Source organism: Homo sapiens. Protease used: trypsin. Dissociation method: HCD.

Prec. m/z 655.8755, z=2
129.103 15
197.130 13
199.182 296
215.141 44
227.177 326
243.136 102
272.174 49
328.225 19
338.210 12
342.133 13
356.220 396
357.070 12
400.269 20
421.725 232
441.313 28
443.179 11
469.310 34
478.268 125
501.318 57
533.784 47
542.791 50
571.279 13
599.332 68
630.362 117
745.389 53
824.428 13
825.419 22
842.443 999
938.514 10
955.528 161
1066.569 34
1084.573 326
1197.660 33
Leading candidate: ILELPDETKPR
Assignment confidence: 99%
Modifications: none
Formula: C58H99N15O19
Monoisotopic mass: 1309.7242 Da
Error: +9.4 ppm
Protein: Sterile alpha motif domain-containing protein 15 (SAMD15, Q9P1V8)
Order not fixed by the main ion series: P10-R11
Fragment assignments:
a_2 199.182
LE-CO internal 215.141
b_2 227.177
LE internal 243.136
y_2 272.174
a_3 328.225
b_3-H2O 338.210
PDE internal 342.133
b_3 356.220
y_3 400.269
y_7++ 421.725
a_4 441.313
PDET internal 443.179
b_4 469.310
y_8++ 478.268
y_4 501.318
y_9-H2O++ 533.784
y_9++ 542.791
PDETK internal 571.279
y_10++ 599.332
y_5 630.362
y_6 745.389
y_7-H2O 824.428
y_7-NH3 825.419
y_7 842.443
y_8 955.528
y_9-H2O 1066.569
y_9 1084.573
y_10 1197.660